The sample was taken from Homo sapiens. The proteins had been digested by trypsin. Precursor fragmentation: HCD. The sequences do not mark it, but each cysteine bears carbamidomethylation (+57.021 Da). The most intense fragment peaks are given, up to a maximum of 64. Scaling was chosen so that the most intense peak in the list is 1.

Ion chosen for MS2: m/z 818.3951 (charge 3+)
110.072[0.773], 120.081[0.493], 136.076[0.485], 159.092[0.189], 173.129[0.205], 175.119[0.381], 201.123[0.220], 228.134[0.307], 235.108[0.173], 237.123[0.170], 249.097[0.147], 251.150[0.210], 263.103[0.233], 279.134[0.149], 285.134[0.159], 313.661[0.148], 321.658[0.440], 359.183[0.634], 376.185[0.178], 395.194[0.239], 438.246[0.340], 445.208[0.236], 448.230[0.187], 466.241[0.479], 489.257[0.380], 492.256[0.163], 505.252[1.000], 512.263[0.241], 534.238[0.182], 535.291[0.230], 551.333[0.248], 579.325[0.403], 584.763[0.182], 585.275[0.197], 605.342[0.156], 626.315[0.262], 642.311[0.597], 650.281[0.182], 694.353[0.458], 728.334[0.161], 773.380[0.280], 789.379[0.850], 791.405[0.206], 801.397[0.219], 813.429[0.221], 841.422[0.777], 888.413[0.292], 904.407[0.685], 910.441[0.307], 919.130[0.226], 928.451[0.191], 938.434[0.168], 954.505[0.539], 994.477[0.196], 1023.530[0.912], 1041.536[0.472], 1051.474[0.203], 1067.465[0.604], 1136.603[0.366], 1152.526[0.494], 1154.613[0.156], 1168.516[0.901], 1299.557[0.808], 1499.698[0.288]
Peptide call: ISQHLDFISIMTYDFHGAW[+15.9949]R, probability 0.85; else ISQHLDFISIMTYDFH[+15.9949]GAWR, probability 0.10
The doubt is over which residue is modified.
Molecular formula: C113H161N29O31S
Monoisotopic mass: 2452.1634 Da
Mass error: +0.0 ppm
Explained intensity: 75%
Cleavages seen: 16 of 19
Source protein: Chitinase-3-like protein 1 (CHI3L1, P36222)
Neutral mass: 2452.163 Da
Residues the ladder does not order: I1-S2, Q3-H4, A18-W19
Fragment ions (best match): 110.072: immonium H, 120.081: immonium F, 136.076: immonium Y, 159.092: immonium W, 173.129: a2, 175.119: y1, 201.123: b2, 235.108: int. DF-CO, 251.150: int. HL, 263.103: int. DF, 285.134: int. FH, 321.658: y5 2+, 359.183: y2-H2O, 376.185: int. LDF, 395.194: y6 2+, 438.246: a4, 448.230: y3, 466.241: b4, 505.252: y4, 512.263: b9-H2O 2+, 534.238: y8 2+, 551.333: a5, 579.325: b5, 584.763: y9 2+, 642.311: y5, 650.281: y10 2+, 694.353: b6, 789.379: y6, 813.429: a7, 841.422: b7, 904.407: y7, 954.505: b8, 994.477: y16 2+, 1023.530: b9-H2O, 1041.536: b9, 1067.465: y8, 1136.603: b10-H2O, 1154.613: b10, 1168.516: y9, 1299.557: y10